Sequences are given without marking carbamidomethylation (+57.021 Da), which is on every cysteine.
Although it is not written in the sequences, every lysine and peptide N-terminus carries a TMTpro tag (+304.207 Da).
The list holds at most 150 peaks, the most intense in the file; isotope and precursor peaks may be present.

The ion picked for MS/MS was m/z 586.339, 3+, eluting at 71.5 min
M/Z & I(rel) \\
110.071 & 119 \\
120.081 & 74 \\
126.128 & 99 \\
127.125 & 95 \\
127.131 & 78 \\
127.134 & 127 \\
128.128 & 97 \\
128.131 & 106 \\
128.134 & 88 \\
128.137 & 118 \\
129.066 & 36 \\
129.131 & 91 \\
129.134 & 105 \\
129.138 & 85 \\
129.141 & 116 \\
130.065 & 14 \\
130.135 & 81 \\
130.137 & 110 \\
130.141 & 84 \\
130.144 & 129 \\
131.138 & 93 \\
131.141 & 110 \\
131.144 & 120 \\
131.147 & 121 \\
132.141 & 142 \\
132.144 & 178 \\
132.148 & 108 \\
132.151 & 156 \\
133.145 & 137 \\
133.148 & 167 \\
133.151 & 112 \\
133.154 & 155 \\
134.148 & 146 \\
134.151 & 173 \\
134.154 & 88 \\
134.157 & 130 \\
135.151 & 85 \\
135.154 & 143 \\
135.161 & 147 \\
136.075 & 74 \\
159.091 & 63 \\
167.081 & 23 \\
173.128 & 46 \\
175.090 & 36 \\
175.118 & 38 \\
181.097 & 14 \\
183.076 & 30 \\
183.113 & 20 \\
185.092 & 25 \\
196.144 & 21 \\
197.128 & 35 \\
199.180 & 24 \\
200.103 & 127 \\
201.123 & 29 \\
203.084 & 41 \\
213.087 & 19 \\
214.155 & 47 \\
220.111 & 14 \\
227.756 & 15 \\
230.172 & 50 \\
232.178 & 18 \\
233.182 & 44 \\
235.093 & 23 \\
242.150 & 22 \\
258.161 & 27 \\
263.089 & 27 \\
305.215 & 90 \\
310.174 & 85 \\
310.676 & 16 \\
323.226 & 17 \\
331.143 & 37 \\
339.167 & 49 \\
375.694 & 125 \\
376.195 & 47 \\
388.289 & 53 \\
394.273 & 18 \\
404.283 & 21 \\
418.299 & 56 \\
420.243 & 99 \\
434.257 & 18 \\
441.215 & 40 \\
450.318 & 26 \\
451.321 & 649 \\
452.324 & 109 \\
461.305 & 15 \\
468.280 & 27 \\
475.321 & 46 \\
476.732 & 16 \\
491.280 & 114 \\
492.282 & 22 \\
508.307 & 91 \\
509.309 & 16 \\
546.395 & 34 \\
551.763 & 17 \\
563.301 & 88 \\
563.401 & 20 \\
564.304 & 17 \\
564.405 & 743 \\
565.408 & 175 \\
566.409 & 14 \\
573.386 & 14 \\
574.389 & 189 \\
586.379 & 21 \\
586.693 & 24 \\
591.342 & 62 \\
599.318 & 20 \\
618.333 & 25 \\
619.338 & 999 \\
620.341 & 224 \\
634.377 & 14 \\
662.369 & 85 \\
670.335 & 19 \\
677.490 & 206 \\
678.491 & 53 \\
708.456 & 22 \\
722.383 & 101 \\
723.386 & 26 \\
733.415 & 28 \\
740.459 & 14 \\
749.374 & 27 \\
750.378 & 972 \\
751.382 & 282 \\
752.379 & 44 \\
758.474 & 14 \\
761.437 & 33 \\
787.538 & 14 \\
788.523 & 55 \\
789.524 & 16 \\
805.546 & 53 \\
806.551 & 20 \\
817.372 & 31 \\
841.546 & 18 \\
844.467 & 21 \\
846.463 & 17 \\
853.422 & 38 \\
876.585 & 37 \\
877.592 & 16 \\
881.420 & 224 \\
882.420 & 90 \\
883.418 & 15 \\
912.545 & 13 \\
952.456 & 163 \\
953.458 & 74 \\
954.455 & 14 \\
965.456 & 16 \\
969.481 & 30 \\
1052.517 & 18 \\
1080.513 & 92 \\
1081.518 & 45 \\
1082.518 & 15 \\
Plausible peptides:
1. DAQMMAQILK | high, 99%
Mods: only the fixed ones
Cleavages seen: 9 of 9
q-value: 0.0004
From protein: Transcription initiation factor TFIID subunit 9 (TAF9, Q16594)
Protein positions: 15-24
Organism: Homo sapiens
Measured neutral mass: 1755.995 Da
Order not shown by the fragments: none
Marked peaks:
451.321 y1
564.405 y2
677.490 y3
805.546 y4
876.585 y5
420.243 b1
491.280 b2
619.338 b3
750.378 b4
881.420 b5
952.456 b6
1080.513 b7
546.395 y2-H2O
787.538 y4-H2O
788.523 y4-NH3
591.342 a3
722.383 a4
853.422 a5
1052.517 a7
175.090 int. MA-CO
200.103 int. AQ
203.084 int. MA
214.155 int. QI-CO
235.093 int. MM-CO
242.150 int. QI
263.089 int. MM
331.143 int. AQM
305.215 whole tag
126.128 reporter
127.125 reporter
127.131 reporter
127.134 reporter
128.128 reporter
128.131 reporter
128.134 reporter
128.137 reporter
129.131 reporter
129.134 reporter
129.138 reporter
129.141 reporter
130.135 reporter
130.137 reporter
130.141 reporter
130.144 reporter
131.138 reporter
131.141 reporter
131.144 reporter
131.147 reporter
132.141 reporter
132.144 reporter
132.148 reporter
132.151 reporter
133.145 reporter
133.148 reporter
133.151 reporter
133.154 reporter
134.148 reporter
134.151 reporter
134.154 reporter
134.157 reporter
135.151 reporter
135.154 reporter
135.161 reporter
452.324 y1+i
492.282 b2+i
565.408 y2+i
566.409 y2+2i
620.341 b3+i
678.491 y3+i
723.386 a4+i
751.382 b4+i
752.379 b4+2i
789.524 y4-NH3+i
806.551 y4+i
877.592 y5+i
882.420 b5+i
883.418 b5+2i
953.458 b6+i
954.455 b6+2i
1081.518 b7+i
1082.518 b7+2i

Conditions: Sample origin: Homo sapiens. Sample conditions: material: cells. Digestion enzyme: trypsin. The peptide ions were fragmented by HCD.